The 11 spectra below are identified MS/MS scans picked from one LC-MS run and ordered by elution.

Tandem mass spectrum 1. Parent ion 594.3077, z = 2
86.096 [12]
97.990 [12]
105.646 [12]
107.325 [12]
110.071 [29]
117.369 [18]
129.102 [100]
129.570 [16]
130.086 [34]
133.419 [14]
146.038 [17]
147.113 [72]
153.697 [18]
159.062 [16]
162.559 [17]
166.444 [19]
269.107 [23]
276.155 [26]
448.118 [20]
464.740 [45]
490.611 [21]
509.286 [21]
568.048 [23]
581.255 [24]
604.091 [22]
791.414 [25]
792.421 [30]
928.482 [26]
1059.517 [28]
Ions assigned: L/I immonium (86.096), H immonium (110.071), y1-H2O (129.102), y1-NH3 (130.086), y1 (147.113), y2 (276.155), y8^2 (464.740), y7 (791.414), y8 (928.482), y9 (1059.517)
First choice: KMHSVSIEEK, probability 99%
Modifications: none
Molecular formula: C50H86N14O17S
Precursor error: -0.6 ppm
Cleavages seen: 5 of 9
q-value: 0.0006

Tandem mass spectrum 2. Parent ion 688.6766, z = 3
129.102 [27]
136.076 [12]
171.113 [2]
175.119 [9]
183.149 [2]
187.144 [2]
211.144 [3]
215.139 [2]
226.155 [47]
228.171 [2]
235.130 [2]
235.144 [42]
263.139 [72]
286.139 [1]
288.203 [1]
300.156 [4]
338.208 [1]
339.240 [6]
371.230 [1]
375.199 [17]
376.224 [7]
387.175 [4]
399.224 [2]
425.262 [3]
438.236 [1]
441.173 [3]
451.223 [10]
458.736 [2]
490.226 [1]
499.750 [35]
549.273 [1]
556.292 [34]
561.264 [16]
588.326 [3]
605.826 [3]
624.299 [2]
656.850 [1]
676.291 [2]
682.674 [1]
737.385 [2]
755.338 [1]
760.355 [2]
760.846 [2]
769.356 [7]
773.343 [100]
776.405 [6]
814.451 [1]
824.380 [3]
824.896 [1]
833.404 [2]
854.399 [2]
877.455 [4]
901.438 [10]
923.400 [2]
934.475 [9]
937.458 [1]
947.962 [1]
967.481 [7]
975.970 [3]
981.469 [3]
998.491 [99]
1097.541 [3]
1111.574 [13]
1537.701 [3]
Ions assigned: Y immonium (136.076), b2 (171.113), y1 (175.119), y2 (288.203), b3 (300.156), a4 (371.230), b4 (399.224), y3 (425.262), y8-H2O^2 (458.736), y9^2 (549.273), y4 (588.326), precursor-H2O^3 (682.674), y14-H2O^2 (760.355), y14-NH3^2 (760.846), y14^2 (769.356), y6 (776.405), y15-NH3^2 (824.896), y15^2 (833.404), y7 (877.455), y8 (934.475), b10 (967.481), y18^2 (975.970), y9 (1097.541), y14 (1537.701)
First choice: LGEVKPGNGDYGTSTYHIR, probability 90%
Modifications: none
Molecular formula: C90H138N26O30
Precursor error: +0.4 ppm
Cleavages seen: 13 of 18
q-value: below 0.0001
Probable co-eluting peptide: YVLPKPDADAER (2+, m/z 687.36): b2 (263.139), y3 (375.199), b3 (376.224), y4 (490.226), y5 (561.264), y6 (676.291), y7 (773.343), y8 (901.438), y9 (998.491), y10 (1111.574)

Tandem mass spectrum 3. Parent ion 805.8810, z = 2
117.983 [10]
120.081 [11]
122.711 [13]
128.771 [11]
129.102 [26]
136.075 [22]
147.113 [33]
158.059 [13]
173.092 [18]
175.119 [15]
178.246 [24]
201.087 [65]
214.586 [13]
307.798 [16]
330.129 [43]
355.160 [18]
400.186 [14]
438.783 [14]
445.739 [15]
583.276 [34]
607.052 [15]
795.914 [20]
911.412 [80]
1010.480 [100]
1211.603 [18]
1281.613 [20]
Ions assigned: y1-H2O (129.102), Y immonium (136.075), y1 (147.113), a2 (173.092), b2 (201.087), b3 (330.129), b6-H2O (583.276), y8 (911.412), y9 (1010.480)
First choice: AEEATVVGDNEVSYK, probability 90%
Modifications: none
Molecular formula: C68H107N17O28
Precursor error: +0.2 ppm
Cleavages seen: 5 of 14
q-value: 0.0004

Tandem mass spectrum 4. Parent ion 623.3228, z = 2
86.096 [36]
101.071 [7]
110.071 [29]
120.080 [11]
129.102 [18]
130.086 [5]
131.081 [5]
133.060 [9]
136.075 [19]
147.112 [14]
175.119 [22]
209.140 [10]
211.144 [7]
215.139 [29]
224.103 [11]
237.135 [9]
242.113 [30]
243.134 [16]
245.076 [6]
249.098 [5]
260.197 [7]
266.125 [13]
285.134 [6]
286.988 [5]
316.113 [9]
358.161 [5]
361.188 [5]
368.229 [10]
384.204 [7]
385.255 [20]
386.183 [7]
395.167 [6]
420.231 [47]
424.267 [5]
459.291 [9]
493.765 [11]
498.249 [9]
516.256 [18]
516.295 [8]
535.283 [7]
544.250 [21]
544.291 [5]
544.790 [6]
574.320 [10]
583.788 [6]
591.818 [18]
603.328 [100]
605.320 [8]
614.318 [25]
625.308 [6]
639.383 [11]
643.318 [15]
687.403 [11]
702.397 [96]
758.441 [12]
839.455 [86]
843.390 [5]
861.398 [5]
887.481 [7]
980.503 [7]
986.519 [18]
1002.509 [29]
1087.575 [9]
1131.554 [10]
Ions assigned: L/I immonium (86.096), H immonium (110.071), F immonium (120.080), a2 (131.081), y1 (175.119), HV-CO internal (209.140), PI internal (211.144), HV internal (237.135), b3-H2O (242.113), FH internal (285.134), y3-NH3 (368.229), FHV internal (384.204), y3 (385.255), TFH internal (386.183), y7^2 (420.231), y8^2 (493.765), a5 (516.256), y4 (516.295), y9-H2O^2 (535.283), b5 (544.250), y9^2 (544.291), y9^2 isotope (544.790), y5 (603.328), precursor-H2O^2 (614.318), b6-H2O (625.308), b6 (643.318), y6 (702.397), y7 (839.455), b8 (861.398), y8 (986.519), y9 (1087.575)
First choice: GTTFHVSMPIR, probability 99%
Modifications: none
Molecular formula: C55H88N16O15S
Precursor error: -2.0 ppm
Cleavages seen: 8 of 10
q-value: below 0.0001
Probable co-eluting peptide: IEDEAIDAQLK (2+, m/z 622.82): y1 (147.112), b2 (243.134), y2 (260.197), b3 (358.161), y4 (459.291), y5 (574.320), y6 (687.403), y7 (758.441), y8 (887.481), y9 (1002.509), y10 (1131.554)

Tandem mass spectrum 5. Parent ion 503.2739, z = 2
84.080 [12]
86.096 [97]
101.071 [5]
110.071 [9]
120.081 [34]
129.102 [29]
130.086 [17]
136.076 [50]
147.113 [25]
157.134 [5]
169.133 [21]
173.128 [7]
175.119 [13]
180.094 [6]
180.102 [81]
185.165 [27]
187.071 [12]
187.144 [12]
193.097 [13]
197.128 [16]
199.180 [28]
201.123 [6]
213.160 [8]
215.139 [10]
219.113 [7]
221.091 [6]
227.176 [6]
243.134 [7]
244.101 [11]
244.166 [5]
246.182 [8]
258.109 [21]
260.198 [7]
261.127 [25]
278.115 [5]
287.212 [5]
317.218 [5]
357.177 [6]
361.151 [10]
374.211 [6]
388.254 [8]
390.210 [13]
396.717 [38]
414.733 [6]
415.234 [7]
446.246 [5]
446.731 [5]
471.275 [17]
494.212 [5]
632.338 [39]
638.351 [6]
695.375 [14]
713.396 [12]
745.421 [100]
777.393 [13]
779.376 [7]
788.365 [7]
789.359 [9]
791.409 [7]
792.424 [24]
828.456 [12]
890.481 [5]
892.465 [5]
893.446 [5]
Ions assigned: L/I immonium (86.096), y1 (175.119), b2-CH4SO (197.128), b2 (261.127), b3 (374.211), y3 (390.210), y7-CH4SO^2 (414.733), y7^2 (446.731), precursor-CH4SO^2 (471.275), y5 (632.338), y6 (745.421), y7-CH4SO (828.456), y7 (892.465)
First choice: LM[Oxidation]LEITNR, probability 99%
Modifications: oxidation on M2
Molecular formula: C42H76N12O14S
Precursor error: +0.8 ppm
Cleavages seen: 5 of 7
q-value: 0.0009

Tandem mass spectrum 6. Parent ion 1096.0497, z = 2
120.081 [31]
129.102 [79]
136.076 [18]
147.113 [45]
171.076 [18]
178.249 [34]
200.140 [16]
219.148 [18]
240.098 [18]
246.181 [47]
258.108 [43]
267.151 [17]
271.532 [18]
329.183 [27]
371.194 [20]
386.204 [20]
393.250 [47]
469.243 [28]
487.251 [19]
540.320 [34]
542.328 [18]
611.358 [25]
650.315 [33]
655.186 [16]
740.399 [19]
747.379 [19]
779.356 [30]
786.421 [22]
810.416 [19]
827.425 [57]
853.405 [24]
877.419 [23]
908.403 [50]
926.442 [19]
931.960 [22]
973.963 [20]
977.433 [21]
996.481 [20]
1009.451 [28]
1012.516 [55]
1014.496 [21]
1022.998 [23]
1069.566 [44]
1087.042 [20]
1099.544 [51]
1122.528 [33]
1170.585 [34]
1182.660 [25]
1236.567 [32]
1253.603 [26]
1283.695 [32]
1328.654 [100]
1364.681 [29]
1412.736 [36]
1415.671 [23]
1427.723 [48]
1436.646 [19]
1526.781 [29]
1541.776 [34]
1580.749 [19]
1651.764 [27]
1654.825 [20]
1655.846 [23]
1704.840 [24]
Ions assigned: F immonium (120.081), y1-H2O (129.102), Y immonium (136.076), y1 (147.113), b2 (200.140), AEG-H2O internal (240.098), y2 (246.181), AEG internal (258.108), b3 (329.183), b4 (386.204), y3 (393.250), b5-H2O (469.243), b5 (487.251), y4 (540.320), y5 (611.358), b6 (650.315), y6 (740.399), b7 (779.356), y7-NH3 (810.416), y7 (827.425), b8 (908.403), y16^2 (931.960), y17^2 (996.481), b9 (1009.451), b18-NH3^2 (1014.496), b18^2 (1022.998), y9 (1069.566), precursor-H2O^2 (1087.042), b10 (1122.528), y10 (1182.660), b11 (1236.567), y11 (1283.695), b12 (1364.681), y12 (1412.736), y13 (1541.776), b14 (1580.749), b15 (1651.764), y14 (1704.840)
First choice: KAEGTYEETLNKSEAFFVK, probability 99%
Modifications: none
Molecular formula: C99H151N23O33
Precursor error: +0.2 ppm
Cleavages seen: 17 of 18
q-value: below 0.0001

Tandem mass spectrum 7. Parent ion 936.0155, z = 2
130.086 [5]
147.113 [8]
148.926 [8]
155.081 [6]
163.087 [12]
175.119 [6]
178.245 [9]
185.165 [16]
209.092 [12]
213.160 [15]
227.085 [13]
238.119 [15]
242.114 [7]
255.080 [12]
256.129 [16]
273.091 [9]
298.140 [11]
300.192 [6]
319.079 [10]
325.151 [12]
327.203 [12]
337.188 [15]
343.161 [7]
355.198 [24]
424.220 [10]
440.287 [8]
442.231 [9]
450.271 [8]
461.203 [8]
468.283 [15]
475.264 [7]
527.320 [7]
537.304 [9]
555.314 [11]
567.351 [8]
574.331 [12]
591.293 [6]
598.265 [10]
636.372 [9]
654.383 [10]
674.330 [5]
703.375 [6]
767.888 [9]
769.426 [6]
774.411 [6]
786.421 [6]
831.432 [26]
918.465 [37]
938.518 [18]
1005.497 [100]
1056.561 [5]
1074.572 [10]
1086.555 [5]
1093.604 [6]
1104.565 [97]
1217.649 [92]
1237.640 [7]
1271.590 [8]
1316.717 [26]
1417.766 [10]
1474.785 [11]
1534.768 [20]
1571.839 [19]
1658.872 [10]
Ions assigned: PG internal (155.081), y1 (175.119), a2 (185.165), b2 (213.160), PGT-H2O internal (238.119), SPG internal (242.114), PGT internal (256.129), b3 (300.192), SPGT internal (343.161), PGTV internal (355.198), PGTVI internal (468.283), y4 (475.264), a6 (527.320), b6-H2O (537.304), b6 (555.314), PGTVIV internal (567.351), y5 (574.331), b7-H2O (636.372), b7 (654.383), y6 (703.375), y7 (774.411), y16^2 (786.421), y8 (831.432), y9 (918.465), y10 (1005.497), y11-H2O (1086.555), y11 (1104.565), y12 (1217.649), y13 (1316.717), y14 (1417.766), y15 (1474.785), y16 (1571.839), y17 (1658.872)
First choice: IVSPGTVIVSSGAEVSNVR, probability 99%
Modifications: none
Molecular formula: C80H139N23O28
Precursor error: +0.2 ppm
Cleavages seen: 15 of 18
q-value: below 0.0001

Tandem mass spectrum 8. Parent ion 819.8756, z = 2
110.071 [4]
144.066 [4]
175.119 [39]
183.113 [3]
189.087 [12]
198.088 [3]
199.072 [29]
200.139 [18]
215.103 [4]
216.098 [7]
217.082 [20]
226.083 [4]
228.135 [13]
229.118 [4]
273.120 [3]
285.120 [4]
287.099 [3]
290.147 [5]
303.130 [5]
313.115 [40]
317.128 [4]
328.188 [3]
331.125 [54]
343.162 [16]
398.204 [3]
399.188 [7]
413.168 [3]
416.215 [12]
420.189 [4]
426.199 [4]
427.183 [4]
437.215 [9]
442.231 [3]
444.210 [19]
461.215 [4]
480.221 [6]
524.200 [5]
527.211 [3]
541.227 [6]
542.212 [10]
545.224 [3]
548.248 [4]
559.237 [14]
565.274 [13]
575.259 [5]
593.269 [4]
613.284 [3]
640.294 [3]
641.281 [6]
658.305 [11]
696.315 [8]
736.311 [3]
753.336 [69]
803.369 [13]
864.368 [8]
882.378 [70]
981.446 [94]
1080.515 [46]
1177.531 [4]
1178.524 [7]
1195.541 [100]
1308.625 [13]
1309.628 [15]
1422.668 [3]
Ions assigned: y1 (175.119), a2 (189.087), TN-H2O internal (198.088), b2-H2O (199.072), NI-CO internal (200.139), DV internal (215.103), TN internal (216.098), b2 (217.082), NI internal (228.135), ID internal (229.118), y2-NH3 (273.120), y2 (290.147), a3 (303.130), b3-H2O (313.115), GMQ internal (317.128), IDV internal (328.188), b3 (331.125), NID internal (343.162), a4 (416.215), y3-NH3 (420.189), b4-H2O (426.199), b4-NH3 (427.183), y3 (437.215), NIDV internal (442.231), b4 (444.210), b5-H2O (541.227), b5-NH3 (542.212), y4-NH3 (548.248), b5 (559.237), y4 (565.274), b6-H2O (640.294), b6-NH3 (641.281), b6 (658.305), y5 (696.315), y6-NH3 (736.311), y6 (753.336), y7-H2O (864.368), y7 (882.378), y8 (981.446), y9 (1080.515), y10-H2O (1177.531), y10-NH3 (1178.524), y10 (1195.541), y11 (1308.625), y11 isotope (1309.628), y12 (1422.668)
First choice: DTNIDVVEGMQFDR, probability 99%
Modifications: none
Molecular formula: C68H107N19O26S
Precursor error: +0.7 ppm
Cleavages seen: 12 of 13
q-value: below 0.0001

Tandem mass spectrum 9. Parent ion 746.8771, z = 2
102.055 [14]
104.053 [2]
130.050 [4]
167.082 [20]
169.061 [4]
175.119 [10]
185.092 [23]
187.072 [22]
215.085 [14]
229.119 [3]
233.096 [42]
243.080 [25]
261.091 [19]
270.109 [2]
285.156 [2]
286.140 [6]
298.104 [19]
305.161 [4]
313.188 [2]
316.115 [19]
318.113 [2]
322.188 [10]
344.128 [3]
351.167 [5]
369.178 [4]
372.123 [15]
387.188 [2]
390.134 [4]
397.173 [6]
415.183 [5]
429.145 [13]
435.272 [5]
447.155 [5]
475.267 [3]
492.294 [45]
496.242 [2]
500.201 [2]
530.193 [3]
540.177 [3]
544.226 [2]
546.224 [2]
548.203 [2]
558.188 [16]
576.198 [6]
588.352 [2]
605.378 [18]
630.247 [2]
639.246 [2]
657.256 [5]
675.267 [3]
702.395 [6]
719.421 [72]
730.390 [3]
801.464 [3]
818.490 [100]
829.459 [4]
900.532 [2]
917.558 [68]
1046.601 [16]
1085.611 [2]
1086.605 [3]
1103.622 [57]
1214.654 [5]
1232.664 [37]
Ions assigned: a1 (102.055), M immonium (104.053), EG-H2O internal (169.061), y1 (175.119), EG internal (187.072), EV internal (229.119), a2 (233.096), b2-H2O (243.080), b2 (261.091), NIG internal (285.156), GEV internal (286.140), EGE-H2O internal (298.104), y2-NH3 (305.161), VVN internal (313.188), EGE internal (316.115), MEG internal (318.113), y2 (322.188), b3-H2O (372.123), b3 (390.134), EGEV internal (415.183), b4-H2O (429.145), y3 (435.272), b4 (447.155), y4-NH3 (475.267), y4 (492.294), a5 (548.203), b5-H2O (558.188), b5 (576.198), y5-NH3 (588.352), y5 (605.378), b6-H2O (657.256), b6 (675.267), y6-NH3 (702.395), y6 (719.421), y7-NH3 (801.464), y7 (818.490), y8-NH3 (900.532), y8 (917.558), y9 (1046.601), y10-H2O (1085.611), y10-NH3 (1086.605), y10 (1103.622), y11-H2O (1214.654), y11 (1232.664)
First choice: EMEGEVVNIGLFR, probability 99%
Modifications: none
Molecular formula: C65H105N17O21S
Precursor error: +0.3 ppm
Cleavages seen: 11 of 12
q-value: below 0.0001

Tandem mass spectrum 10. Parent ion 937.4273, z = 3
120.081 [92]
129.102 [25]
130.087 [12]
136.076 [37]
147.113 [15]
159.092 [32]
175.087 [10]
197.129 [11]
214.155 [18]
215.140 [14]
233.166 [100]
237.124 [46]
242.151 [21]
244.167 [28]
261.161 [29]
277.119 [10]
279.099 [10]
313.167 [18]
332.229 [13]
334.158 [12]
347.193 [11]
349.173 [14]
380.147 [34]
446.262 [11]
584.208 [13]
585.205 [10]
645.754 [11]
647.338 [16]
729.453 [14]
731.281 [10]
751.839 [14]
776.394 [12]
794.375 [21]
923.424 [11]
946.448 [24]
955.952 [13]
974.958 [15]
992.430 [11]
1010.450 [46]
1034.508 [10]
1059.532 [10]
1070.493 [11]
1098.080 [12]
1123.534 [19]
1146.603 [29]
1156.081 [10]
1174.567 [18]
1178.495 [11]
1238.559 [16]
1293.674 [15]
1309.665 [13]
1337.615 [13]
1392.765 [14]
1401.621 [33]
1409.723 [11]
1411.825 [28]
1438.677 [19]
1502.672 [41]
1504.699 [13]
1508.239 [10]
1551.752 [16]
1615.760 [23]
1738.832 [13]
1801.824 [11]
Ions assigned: F immonium (120.081), y1-H2O (129.102), y1-NH3 (130.087), Y immonium (136.076), y1 (147.113), W immonium (159.092), LT-H2O internal (197.129), LT internal (215.140), a2 (233.166), b2 (261.161), FE internal (277.119), YD internal (279.099), y3 (332.229), WF internal (334.158), TYD internal (380.147), y6 (647.338), y13^2 (751.839), y7 (794.375), y8 (923.424), y9-CH4SO (946.448), y16^2 (974.958), y9 (1010.450), y10-CH4SO (1059.532), y10 (1123.534), y11-CH4SO (1174.567), b9-NH3 (1178.495), y11 (1238.559), y12 (1401.621), y13-CH4SO (1438.677), y13 (1502.672), y14-CH4SO (1551.752), y14 (1615.760), y15 (1801.824)
First choice: LFEGDNWFWLTYDISEM[Oxidation]AEDGKK, probability 99%
Modifications: oxidation on M17
Molecular formula: C129H180N28O41S
Precursor error: +0.7 ppm
Cleavages seen: 14 of 22
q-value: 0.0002

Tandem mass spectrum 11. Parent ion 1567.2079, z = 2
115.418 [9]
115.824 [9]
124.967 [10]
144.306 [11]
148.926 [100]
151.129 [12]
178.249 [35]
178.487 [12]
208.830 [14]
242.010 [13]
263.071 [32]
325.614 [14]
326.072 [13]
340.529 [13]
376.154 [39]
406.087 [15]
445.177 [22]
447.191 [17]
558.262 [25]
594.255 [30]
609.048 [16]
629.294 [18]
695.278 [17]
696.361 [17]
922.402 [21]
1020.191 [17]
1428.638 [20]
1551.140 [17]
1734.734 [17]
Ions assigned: b2 (263.071), b3 (376.154), b4 (447.191), b5 (594.255), y6 (695.278), y8 (922.402), y15 (1734.734)
First choice: DM[Oxidation]LAFFSLPITFGWAGYYDNIGDM[Oxidation]SNR, probability 90%
Modifications: oxidation on M2 and oxidation on M24
Molecular formula: C143H201N33O43S2
Precursor error: +0.5 ppm
Cleavages seen: 7 of 26
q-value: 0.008

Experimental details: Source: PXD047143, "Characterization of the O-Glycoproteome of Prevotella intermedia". The sample was sourced from Prevotella intermedia ATCC 25611 = DSM 20706. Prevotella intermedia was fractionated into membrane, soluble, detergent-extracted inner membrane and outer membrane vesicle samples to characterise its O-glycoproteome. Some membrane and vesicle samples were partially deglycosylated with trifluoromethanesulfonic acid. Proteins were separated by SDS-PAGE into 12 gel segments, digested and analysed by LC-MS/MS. The proteins had been digested by trypsin. Instrument for these spectra: Orbitrap Fusion Lumos.